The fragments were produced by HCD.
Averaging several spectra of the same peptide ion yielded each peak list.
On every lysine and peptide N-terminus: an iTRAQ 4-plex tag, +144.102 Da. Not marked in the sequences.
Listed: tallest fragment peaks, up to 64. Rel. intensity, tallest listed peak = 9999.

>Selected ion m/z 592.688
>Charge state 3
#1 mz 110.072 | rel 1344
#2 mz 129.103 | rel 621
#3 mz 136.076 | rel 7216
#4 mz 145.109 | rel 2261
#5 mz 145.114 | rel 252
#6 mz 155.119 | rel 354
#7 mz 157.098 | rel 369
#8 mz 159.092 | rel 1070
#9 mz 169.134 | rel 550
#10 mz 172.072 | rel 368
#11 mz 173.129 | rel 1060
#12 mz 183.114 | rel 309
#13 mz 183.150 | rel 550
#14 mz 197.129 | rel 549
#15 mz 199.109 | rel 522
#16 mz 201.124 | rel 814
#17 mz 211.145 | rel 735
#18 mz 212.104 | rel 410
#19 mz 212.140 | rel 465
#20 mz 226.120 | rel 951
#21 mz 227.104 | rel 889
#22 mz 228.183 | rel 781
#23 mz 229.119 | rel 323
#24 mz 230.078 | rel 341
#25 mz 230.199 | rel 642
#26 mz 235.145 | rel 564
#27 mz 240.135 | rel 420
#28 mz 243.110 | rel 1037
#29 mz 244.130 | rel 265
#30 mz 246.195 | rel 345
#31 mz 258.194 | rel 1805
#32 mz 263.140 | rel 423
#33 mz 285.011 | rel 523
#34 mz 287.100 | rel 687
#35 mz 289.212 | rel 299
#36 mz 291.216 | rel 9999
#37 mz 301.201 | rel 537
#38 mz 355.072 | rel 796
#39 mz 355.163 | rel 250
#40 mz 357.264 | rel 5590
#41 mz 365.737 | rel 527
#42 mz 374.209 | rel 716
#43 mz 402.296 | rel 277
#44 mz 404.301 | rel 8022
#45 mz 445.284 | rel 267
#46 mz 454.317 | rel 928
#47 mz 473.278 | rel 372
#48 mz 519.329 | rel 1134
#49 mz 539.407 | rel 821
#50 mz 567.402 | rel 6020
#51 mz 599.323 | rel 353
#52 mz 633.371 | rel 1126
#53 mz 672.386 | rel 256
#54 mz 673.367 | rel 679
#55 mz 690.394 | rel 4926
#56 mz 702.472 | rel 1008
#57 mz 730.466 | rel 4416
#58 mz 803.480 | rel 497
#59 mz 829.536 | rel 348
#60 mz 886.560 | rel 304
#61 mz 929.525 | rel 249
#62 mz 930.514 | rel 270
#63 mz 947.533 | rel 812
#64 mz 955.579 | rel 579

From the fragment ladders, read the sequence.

Precursor m/z 592.688 at 3+ works out to 1775.042 Da neutral mass.

With water plus a proton (19.018) as the starting point, the y ladder from the C-terminus reads:
y1 291.216: +272.198 = K(+144.10)
y2 404.301: +113.085 = L/I
y3 519.329: +115.028 = D
y4 633.371: +114.042 = N
y5 690.394: +57.023 = G
y6 803.480: +113.086 = L/I
y8 947.533: +144.053 = tentatively G + S, order unknown
What remains between the final y ion and the whole peptide (MH+)? 828.52 = an open gap

b ions in order from the N-terminus, measured from a proton (1.007):
b1 258.194: +257.187 = L/I with the terminal +144.10
b2 357.264: +99.070 = V
b3 454.317: +97.053 = P
b4 567.402: +113.085 = L/I
b5 730.466: +163.064 = Y
b6 829.536: +99.070 = V
b7 886.560: +57.024 = G

Given the precursor mass, the b ion at 886.560 and the y ion at 803.480 break bonds that are 87.02 apart: S

Matched to IVPIYVGSIGNDLK, 1775.044 Da calc. These steps cannot tell L from I.

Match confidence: high, 99%
Labelled peaks: 291.216 -> y1+ | 404.301 -> y2+ | 519.329 -> y3+ | 633.371 -> y4+ | 690.394 -> y5+ | 803.480 -> y6+ | 947.533 -> y8+ | 258.194 -> b1+ | 357.264 -> b2+ | 454.317 -> b3+ | 567.402 -> b4+ | 730.466 -> b5+ | 829.536 -> b6+ | 886.560 -> b7+ | 672.386 -> y5-H2O+ | 673.367 -> y5-NH3+ | 929.525 -> y8-H2O+ | 930.514 -> y8-NH3+ | 955.579 -> b8-H2O+ | 230.199 -> a1+ | 539.407 -> a4+ | 702.472 -> a5+ | 129.103 -> int(VG-CO) | 157.098 -> int(VG) | 169.134 -> int(VP-CO) | 172.072 -> int(GN) | 173.129 -> int(SI-CO) | 183.114 -> int(SI-H2O) | 183.150 -> int(PI-CO) | 197.129 -> int(VP) | 201.124 -> int(SI) | 211.145 -> int(PI) | 226.120 -> int(VGS-H2O) | 229.119 -> int(DL) | 230.078 -> int(ND) | 235.145 -> int(YV-CO) | 244.130 -> int(VGS) | 263.140 -> int(YV) | 287.100 -> int(GND) | 374.209 -> int(PIY) | 473.278 -> int(VPIY) | 136.076 -> Imm-Y | 145.109 -> tag ion